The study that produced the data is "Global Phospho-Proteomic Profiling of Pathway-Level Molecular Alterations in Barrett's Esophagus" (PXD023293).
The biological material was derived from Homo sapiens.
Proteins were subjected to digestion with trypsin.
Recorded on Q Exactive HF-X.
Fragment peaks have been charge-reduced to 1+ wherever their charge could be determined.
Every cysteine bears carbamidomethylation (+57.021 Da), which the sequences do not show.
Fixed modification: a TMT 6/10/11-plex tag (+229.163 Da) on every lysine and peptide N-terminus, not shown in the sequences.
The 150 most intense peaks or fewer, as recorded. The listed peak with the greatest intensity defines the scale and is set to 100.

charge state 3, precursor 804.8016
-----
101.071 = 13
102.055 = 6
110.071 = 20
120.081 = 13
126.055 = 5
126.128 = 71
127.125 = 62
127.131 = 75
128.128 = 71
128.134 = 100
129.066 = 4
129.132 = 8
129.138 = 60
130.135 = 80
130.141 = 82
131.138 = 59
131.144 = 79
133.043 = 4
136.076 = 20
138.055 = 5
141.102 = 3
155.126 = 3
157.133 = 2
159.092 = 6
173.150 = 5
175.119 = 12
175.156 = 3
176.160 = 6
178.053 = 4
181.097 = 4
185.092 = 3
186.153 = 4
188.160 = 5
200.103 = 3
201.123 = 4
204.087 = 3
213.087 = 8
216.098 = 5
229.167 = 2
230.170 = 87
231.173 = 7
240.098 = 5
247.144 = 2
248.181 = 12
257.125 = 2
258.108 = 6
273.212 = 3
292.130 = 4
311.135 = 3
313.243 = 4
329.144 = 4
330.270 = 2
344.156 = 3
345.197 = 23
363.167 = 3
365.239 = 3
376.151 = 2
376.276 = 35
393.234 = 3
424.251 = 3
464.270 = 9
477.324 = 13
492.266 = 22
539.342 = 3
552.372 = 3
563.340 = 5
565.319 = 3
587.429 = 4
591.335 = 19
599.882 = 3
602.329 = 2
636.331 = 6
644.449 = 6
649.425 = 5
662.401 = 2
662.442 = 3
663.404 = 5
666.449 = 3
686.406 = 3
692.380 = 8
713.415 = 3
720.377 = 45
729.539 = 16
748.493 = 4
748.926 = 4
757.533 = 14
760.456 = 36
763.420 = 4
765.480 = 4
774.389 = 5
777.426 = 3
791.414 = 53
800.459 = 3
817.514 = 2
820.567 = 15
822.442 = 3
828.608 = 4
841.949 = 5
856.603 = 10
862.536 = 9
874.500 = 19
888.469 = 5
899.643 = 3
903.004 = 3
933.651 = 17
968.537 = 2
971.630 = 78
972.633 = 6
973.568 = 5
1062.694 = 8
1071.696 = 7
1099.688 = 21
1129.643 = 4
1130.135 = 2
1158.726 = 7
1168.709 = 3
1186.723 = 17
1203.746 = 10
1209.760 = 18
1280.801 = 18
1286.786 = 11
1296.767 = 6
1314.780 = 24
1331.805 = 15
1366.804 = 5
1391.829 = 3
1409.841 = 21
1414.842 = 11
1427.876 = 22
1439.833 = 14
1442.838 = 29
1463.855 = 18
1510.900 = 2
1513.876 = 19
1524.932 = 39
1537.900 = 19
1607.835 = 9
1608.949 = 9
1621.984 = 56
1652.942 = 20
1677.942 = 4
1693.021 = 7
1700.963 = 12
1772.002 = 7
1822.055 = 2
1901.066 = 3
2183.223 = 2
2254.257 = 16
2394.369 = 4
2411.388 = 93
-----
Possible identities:
1. DFVEAPPPKVNPWTK, 99%
Molecular formula: C106[13C]12H181N22[15N]3O28
Precursor error: +0.3 ppm
Cleavages seen: 13 of 14
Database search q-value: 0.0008
Species: Homo sapiens
Measured neutral mass: 2411.383 Da
Peak identities: 102.06 -> immonium E, 120.08 -> immonium F, 126.13 -> tag reporter, 127.13 -> tag reporter, 127.13 -> tag reporter, 128.13 -> tag reporter, 128.13 -> tag reporter, 129.13 -> tag reporter, 129.14 -> tag reporter, 130.14 -> tag reporter, 130.14 -> tag reporter, 131.14 -> tag reporter, 131.14 -> tag reporter, 159.09 -> immonium W, 230.17 -> tag ion, 231.17 -> tag ion M+1, 345.20 -> b1, 376.28 -> y1, 464.27 -> a2, 477.32 -> y2, 492.27 -> b2, 552.37 -> int(PPK), 563.34 -> a3, 591.34 -> b3, 649.43 -> int(PPPK), 663.40 -> y3, 692.38 -> a4, 720.38 -> b4, 748.49 -> int(PPPKV), 760.46 -> y4, 763.42 -> a5, 765.48 -> int(PPKVN), 791.41 -> b5, 862.54 -> int(PPPKVN), 874.50 -> y5, 888.47 -> b6, 968.54 -> b13++, 973.57 -> y6, 1427.88 -> y8, 1439.83 -> b9, 1524.93 -> y9, 1621.98 -> y10, 1652.94 -> b11, 1693.02 -> y11, 1822.06 -> y12